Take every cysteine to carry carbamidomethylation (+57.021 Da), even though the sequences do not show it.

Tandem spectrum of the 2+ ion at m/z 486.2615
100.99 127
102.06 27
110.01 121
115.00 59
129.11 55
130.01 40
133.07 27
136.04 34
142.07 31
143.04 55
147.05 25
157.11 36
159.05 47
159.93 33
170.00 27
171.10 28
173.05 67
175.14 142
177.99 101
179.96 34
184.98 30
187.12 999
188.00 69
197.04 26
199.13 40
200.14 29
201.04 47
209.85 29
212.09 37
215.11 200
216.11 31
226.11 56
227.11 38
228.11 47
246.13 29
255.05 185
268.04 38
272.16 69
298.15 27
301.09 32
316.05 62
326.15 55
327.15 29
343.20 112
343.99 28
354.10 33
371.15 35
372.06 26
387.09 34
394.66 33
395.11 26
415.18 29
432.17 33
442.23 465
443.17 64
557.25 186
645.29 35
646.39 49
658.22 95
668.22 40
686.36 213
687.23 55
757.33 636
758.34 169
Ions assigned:
175.14 y1
272.16 y2
343.20 y3
442.23 y4
557.25 y5
686.36 y6
757.33 y7
215.11 b2
415.18 b4
157.11 y1-H2O
255.05 y2-NH3
326.15 y3-NH3
197.04 b2-H2O
187.12 a2
443.17 y4 iso1
687.23 y6 iso1
758.34 y7 iso1
Interpretation: TLAEDVAPR
Probability correct: 99%
PTMs: none | Formula: C41H70N12O15 | Calculated monoisotopic mass: 970.5084 Da | Intensity explained: 64% | Bond coverage: 7 of 8 | Measured neutral mass: 970.508 Da | Residues the ladder does not order: T1-L2

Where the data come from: Digestion: trypsin. Fragmentation was done with HCD. MS2 resolution: low (0.5 m/z tolerance).